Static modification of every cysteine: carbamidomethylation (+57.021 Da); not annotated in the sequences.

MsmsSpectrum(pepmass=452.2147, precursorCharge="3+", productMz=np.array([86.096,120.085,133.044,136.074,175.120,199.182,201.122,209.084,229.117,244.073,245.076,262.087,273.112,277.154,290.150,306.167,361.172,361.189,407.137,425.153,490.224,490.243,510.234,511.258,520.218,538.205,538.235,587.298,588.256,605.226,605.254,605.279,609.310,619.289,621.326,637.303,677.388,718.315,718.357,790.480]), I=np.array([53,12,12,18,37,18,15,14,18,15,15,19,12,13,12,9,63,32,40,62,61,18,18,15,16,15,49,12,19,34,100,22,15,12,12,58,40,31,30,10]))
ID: CTYLVLDEADR, probability 99%
Formula: C57H91N15O21S
Calculated mass: 1353.6235 Da
Mass error: -0.9 ppm
Intensity explained: 59%
Bond coverage: 9 of 10
Source protein: Probable ATP-dependent RNA helicase DDX17 (DDX17, Q92841)
Protein positions: 319-329
Taxon: Homo sapiens
Neutral mass: 1353.622 Da
Order not shown by the fragments: C1-T2
Assignments:
* 175.120 = y1 +R
* 290.150 = y2 +D
* 361.189 = y3 +A
* 490.224 = y4 +E
* 605.254 = y5 +D
* 262.087 = b2 +CT
* 425.153 = b3 +Y
* 538.235 = b4 +L
* 637.303 = b5 +V
* 244.073 = b2-H2O
* 407.137 = b3-H2O
* 520.218 = b4-H2O
* 619.289 = b5-H2O
* 133.044 = a1
* 609.310 = a5
* 245.076 = internal DE
* 277.154 = internal YL
* 86.096 = imm. L/I
* 136.074 = imm. Y

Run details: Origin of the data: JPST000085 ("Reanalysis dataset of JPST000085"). Origin (species): Homo sapiens. Deep single-shot proteome profiling of a human induced pluripotent stem cell line using a two-meter monolithic silica C18 capillary column without prefractionation. There are no experimental groups; runs appear to be repeated analyses of three samples. Sample conditions: strain: 585A1 induced pluripotent stem cell line; material: cells. Proteins were cut into peptides with trypsin. Recorded on TripleTOF 5600.